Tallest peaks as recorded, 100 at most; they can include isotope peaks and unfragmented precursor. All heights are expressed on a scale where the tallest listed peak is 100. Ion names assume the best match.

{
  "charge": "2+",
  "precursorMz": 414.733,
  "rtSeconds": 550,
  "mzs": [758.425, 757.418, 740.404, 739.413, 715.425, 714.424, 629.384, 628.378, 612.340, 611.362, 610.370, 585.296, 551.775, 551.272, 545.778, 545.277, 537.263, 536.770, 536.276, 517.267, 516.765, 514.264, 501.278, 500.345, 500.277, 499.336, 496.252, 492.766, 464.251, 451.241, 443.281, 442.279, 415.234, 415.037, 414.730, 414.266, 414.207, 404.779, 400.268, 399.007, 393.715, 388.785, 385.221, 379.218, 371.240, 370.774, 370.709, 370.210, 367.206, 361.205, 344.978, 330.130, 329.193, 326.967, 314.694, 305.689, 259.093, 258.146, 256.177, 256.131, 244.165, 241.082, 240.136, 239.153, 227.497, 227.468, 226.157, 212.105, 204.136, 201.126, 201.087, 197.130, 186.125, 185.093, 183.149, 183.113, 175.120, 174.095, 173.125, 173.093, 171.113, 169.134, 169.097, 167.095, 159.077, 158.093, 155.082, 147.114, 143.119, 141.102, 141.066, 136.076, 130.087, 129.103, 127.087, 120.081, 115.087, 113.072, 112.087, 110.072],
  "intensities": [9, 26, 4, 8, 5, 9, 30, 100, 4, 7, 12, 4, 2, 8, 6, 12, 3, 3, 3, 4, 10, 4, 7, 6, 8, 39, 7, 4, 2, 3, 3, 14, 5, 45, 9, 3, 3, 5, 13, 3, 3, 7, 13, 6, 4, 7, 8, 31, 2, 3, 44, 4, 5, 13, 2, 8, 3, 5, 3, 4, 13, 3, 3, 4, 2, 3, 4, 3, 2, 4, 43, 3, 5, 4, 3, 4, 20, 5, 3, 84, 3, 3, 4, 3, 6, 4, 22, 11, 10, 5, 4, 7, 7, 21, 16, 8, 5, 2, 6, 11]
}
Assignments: y1 +R 175.120 | y3 +VP 371.240 | y4 +K 499.336 | y5 +E 628.378 | y5²⁺ 314.694 | y6 +E 757.418 | y6²⁺ 379.218 | b2 +AE 201.087 | b3 +E 330.130 | y1-NH3 158.093 | y5-H2O 610.370 | y5-H2O²⁺ 305.689 | y6-H2O 739.413 | y6-H2O²⁺ 370.210 | a2 173.093 | precursor²⁺ 414.730 | internal-VP-CO 169.134 | internal-VP 197.130 | internal-EK-H2O 240.136 | internal-EE-H2O 241.082 | internal-EK 258.146 | internal-EE 259.093 | R-NH3 immonium 112.087 | a2 M+1 174.095 | y6-H2O²⁺ M+1 370.709 | precursor²⁺ M+1 415.234 | y5 M+1 629.384 | y6 M+1 758.425
Hits:
- AEEKVPR: more likely than not, 65%
- EAEKVPR: less likely, 5%
Precursor neutral mass: 827.451 Da

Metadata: Sampled organism(s): Homo sapiens. The protein sample was treated with trypsin for digestion. Recorded with HCD fragmentation (instrument: Q Exactive HF).